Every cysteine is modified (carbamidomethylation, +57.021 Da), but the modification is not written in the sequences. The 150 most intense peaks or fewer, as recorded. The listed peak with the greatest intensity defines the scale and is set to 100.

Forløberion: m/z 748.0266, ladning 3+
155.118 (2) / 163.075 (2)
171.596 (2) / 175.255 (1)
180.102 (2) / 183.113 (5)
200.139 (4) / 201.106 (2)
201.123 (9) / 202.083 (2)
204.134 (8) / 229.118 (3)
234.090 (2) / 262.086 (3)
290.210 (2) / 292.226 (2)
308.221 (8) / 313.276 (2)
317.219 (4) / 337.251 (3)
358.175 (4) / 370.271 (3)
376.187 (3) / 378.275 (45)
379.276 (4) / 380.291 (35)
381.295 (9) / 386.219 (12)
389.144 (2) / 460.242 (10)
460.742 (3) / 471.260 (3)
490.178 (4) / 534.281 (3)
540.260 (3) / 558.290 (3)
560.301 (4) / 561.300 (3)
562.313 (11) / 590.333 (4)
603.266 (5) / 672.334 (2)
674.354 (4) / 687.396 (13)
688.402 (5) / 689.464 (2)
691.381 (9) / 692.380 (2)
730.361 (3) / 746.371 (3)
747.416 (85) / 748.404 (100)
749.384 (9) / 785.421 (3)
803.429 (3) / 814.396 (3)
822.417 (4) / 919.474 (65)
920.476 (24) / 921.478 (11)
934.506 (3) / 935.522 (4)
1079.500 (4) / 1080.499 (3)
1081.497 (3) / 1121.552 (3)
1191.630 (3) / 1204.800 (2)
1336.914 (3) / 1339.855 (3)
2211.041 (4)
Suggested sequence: EVFLSNLEETCPMTCILGK as its M+1 isotope (high)
PTMs: only the fixed ones
Calculated mass: 2240.0527 Da
Backbone bonds with an ion: 10 of 18
From protein: Protein polybromo-1 (PBRM1, Q86U86)
Residues: 1214-1232
Species: Homo sapiens
Observed mass: 2241.058 Da (M+1 peak)
Marked peaks: {"201.123": "a2", "202.083": "internal SN", "204.134": "y2", "229.118": "b2", "234.090": "internal TC-CO", "262.086": "internal TC", "317.219": "y3", "358.175": "b3-H2O", "376.187": "b3", "460.242": "y8++", "460.742": "y8++ 13C", "471.260": "b4-H2O", "490.178": "internal TCPM", "540.260": "y9++", "558.290": "b5-H2O", "590.333": "y5", "603.266": "internal PMTCI", "672.334": "b6-H2O", "674.354": "y6-NH3", "691.381": "y6", "692.380": "y6 13C", "785.421": "b7-H2O", "803.429": "b7", "822.417": "y7", "919.474": "y8", "920.476": "y8 13C", "921.478": "y8 13C2", "1079.500": "y9", "1080.499": "y9 13C", "1081.497": "y9 13C2"}

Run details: The origin of the sample is Homo sapiens. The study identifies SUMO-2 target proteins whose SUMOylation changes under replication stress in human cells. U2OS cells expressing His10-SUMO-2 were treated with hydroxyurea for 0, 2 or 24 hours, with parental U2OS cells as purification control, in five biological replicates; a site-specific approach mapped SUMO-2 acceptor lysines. Sample details: strain: U2OS; treatment: hydroxyurea; time: 2 h; extract: His10-SUMO-2 conjugate purification (denaturing). The proteins were cleaved with trypsin. Ions fragmented via HCD.